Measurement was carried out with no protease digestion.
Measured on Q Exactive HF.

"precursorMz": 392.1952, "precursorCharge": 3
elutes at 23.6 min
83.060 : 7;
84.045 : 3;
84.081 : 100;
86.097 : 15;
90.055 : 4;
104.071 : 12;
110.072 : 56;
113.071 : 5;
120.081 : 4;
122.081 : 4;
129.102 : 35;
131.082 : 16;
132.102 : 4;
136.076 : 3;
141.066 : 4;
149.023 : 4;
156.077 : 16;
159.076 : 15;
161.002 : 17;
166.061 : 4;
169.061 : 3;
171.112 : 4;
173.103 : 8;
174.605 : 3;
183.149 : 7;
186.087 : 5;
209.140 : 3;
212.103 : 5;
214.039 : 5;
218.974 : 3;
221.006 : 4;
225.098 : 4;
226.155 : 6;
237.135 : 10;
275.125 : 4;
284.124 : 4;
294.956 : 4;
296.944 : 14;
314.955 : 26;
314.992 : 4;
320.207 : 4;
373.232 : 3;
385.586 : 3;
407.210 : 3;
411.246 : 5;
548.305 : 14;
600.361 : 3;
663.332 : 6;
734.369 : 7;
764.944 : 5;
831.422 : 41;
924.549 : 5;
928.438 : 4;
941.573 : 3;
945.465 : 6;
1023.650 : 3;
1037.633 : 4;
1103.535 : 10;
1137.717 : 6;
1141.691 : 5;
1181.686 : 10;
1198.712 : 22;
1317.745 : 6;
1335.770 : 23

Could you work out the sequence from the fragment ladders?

Precursor at m/z 392.1952 and 3+, hence neutral mass 1173.564 Da.

y series (read from the C-terminus; start 19.018, water plus a proton):
y1 156.077: +137.059 = H
y3 411.246: +255.169 = a gap consistent with R + V
y4 548.305: +137.059 = H
y5 663.332: +115.027 = D
y6 734.369: +71.037 = A
y7 831.422: +97.053 = P
y8 945.465: +114.043 = N
y10 1103.535: +158.070 = a gap consistent with A + S, or G + T
Between the last y ion and the whole peptide (MH+): 71.04 = A

From these steps alone: A[158.070]NPADH[255.169]H.

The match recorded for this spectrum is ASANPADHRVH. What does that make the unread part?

SA weighs 158.069, for the gap of 158.070.
RV weighs 255.170, for the gap of 255.169.
Whole peptide: calculated 1173.564 Da, measured 1173.564.

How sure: 99%
Fragment annotation: 110.072 immonium H, 131.082 a2, 141.066 b2-18, 156.077 y1, 159.076 b2, 212.103 b3-18, 237.135 y2-18, 284.124 int. PAD, 407.210 y7-18^2, 411.246 y3, 548.305 y4, 663.332 y5, 734.369 y6, 831.422 y7, 928.438 y8-17, 945.465 y8, 1103.535 y10